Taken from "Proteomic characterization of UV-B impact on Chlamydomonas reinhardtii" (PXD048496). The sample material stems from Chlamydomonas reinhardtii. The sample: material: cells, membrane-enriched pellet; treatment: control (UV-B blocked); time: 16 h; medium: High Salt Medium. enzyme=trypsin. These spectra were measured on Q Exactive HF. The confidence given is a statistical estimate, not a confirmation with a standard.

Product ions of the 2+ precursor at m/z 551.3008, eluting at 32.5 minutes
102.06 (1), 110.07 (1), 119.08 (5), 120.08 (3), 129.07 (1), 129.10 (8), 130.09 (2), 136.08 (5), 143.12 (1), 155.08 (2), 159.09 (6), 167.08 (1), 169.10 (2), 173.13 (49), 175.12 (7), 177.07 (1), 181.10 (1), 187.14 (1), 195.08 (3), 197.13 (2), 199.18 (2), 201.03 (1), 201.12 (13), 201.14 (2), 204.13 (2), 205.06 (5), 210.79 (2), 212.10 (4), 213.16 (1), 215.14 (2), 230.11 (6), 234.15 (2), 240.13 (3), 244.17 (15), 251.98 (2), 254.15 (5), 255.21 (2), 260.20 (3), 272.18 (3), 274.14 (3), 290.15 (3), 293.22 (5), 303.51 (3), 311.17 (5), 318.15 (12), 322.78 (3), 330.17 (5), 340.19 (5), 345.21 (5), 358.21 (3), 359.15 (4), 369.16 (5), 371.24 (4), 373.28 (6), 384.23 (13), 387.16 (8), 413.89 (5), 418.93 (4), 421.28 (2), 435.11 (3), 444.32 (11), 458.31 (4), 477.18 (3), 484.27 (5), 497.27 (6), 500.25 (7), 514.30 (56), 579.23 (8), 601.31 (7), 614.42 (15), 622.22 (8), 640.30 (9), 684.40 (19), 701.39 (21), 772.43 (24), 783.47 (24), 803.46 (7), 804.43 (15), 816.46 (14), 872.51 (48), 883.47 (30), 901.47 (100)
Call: TVEAWLGTPK - 98%
Modifications: none
Mass error: +0.4 ppm
Bonds covered: 5 of 9
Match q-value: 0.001
Protein match: AAA+ ATPase domain-containing protein (CHLRE_03g144967v5, A0A2K3DV76)
Protein positions: 281-290
Measured neutral mass: 1100.587 Da
Order not fixed by the main ion series: T1-V2, W5-G7, P9-K10
Annotated peaks: y2 = 244.17, y3 = 345.21, y6 = 701.39, y7 = 772.43, y8 = 901.47, b2 = 201.12, b3 = 330.17, y1-H2O = 129.10, y1-NH3 = 130.09, y4-H2O = 384.23, y8-H2O = 883.47, a2 = 173.13, int(EAW-H2O) = 369.16, int(EAW) = 387.16, int(EAWL) = 500.25, immonium E = 102.06, immonium W = 159.09